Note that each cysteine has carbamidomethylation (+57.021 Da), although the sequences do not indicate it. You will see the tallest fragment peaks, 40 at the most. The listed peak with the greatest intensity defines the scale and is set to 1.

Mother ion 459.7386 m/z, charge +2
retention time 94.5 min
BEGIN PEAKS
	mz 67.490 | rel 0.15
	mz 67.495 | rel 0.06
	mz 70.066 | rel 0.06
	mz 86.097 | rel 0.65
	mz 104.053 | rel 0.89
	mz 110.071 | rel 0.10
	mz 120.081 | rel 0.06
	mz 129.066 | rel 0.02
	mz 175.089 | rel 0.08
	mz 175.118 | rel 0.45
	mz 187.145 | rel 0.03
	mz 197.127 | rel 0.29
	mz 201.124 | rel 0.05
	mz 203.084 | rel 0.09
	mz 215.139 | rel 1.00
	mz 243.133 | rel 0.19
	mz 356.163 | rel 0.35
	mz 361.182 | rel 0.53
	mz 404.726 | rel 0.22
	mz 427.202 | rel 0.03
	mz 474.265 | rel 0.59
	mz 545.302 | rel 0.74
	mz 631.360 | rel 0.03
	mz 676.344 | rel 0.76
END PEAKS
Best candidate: EIMALADR
Match confidence: 99%
Modifications: none
Elemental formula: C38H67N11O13S
Calculated monoisotopic mass: 917.4641 Da
Error: -1.5 ppm
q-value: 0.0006
Taxon: Pseudomonas putida
Observed mass: 917.463 Da
Identified fragments:
mz,ion
175.118,y1
361.182,y3
474.265,y4
545.302,y5
676.344,y6
243.133,b2
356.163,b3-H2O
427.202,b4-H2O
215.139,a2
175.089,MA-CO internal
203.084,MA internal
86.097,L/I immonium
104.053,M immonium

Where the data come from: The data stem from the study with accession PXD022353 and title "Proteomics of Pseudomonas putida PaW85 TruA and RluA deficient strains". Organism: Pseudomonas putida KT2440. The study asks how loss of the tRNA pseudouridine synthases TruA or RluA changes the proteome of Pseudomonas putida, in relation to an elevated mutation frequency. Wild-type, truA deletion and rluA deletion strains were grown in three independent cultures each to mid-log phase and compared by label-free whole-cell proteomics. Recorded for this sample: strain: PaW85 (KT2440 isogenic); material: whole cells; genotype: rluA deletion; medium: M9 glucose + casamino acids; time: mid-log phase. Digestion was done with trypsin. Which instrument? LTQ Orbitrap XL.